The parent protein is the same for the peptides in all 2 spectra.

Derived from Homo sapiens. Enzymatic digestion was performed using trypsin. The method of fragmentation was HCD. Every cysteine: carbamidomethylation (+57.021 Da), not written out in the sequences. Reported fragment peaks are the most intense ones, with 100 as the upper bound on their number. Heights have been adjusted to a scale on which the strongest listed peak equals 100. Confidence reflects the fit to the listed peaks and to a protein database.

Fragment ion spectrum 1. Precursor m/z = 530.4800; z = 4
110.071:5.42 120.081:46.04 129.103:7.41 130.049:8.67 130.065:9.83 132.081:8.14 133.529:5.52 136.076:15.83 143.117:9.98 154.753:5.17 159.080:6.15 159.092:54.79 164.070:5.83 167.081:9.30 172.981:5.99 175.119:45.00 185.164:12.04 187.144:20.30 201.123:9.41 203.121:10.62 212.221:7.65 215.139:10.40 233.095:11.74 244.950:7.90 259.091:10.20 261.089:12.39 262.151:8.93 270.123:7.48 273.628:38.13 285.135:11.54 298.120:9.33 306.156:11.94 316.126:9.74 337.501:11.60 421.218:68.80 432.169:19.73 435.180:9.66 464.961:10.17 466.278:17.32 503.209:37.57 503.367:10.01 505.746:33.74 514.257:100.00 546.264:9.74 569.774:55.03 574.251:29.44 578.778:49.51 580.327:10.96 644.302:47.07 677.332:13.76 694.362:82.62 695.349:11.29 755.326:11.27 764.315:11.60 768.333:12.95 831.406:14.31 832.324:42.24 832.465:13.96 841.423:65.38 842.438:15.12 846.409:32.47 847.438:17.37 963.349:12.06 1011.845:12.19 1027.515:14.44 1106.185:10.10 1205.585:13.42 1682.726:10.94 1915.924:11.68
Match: FHM[Oxidation]AAEEMEWFNNYKR
P(correct): 0.90
Competing matches: none in contention
Matched peaks: 110.071 (imm(H)) | 120.081 (imm(F)) | 136.076 (imm(Y)) | 159.092 (imm(W)) | 175.119 (y1) | 233.095 (int(EM-CO)) | 259.091 (int(EE)) | 261.089 (int(EM)) | 285.135 (b2) | 421.218 (y6(2+)) | 432.169 (b3) | 466.278 (y3) | 503.209 (b4) | 505.746 (y7-NH3(2+)) | 514.257 (y7(2+)) | 569.774 (y8-H2O(2+)) | 574.251 (b5) | 578.778 (y8(2+)) | 580.327 (y4) | 644.302 (y9(2+)) | 677.332 (y5-NH3) | 694.362 (y5) | 768.333 (b7-CH4SO) | 832.324 (b7) | 841.423 (y6) | 1027.515 (y7)

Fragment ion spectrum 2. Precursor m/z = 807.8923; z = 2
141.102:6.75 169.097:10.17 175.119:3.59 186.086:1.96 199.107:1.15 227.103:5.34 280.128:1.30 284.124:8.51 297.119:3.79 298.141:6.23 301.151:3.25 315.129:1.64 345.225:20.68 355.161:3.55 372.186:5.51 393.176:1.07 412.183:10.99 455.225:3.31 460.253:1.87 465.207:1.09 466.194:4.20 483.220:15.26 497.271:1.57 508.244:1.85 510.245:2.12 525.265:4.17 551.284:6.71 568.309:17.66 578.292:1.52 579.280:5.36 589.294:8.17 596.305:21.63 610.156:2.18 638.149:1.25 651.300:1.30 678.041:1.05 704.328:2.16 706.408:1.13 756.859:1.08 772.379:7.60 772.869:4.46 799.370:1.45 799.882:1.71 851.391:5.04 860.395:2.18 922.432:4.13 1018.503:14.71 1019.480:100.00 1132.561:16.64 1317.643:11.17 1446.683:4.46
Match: APEGQLPAFN[Deamidated]EDGLR
P(correct): 0.99
Competing matches: none in contention
Matched peaks: 141.102 (a2) | 169.097 (b2) | 175.119 (y1) | 186.086 (int(GQ)) | 199.107 (int(PE-CO)) | 227.103 (int(PE)) | 280.128 (b3-H2O) | 284.124 (int(PEG)) | 297.119 (int(EGQ-H2O)) | 298.141 (b3) | 315.129 (int(EGQ)) | 345.225 (y3) | 355.161 (b4) | 412.183 (int(PEGQ)) | 455.225 (a5) | 460.253 (y4) | 465.207 (b5-H2O) | 466.194 (b5-NH3) | 483.220 (b5) | 510.245 (y9(2+)) | 525.265 (int(PEGQL)) | 568.309 (a6) | 578.292 (b6-H2O) | 579.280 (b6-NH3) | 589.294 (y5) | 596.305 (b6) | 704.328 (y6) | 772.379 (y14(2+)) | 851.391 (y7) | 922.432 (y8) | 1019.480 (y9) | 1132.561 (y10) | 1317.643 (y12) | 1446.683 (y13)

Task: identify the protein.
DNA replication complex GINS protein PSF1 (GINS1, Q14691).

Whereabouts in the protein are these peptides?
APEGQLPAFNEDGLR (16-30), FHMAAEEMEWFNNYKR (104-119).

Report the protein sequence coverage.
They cover 16% of the protein, 31 of its 196 residues.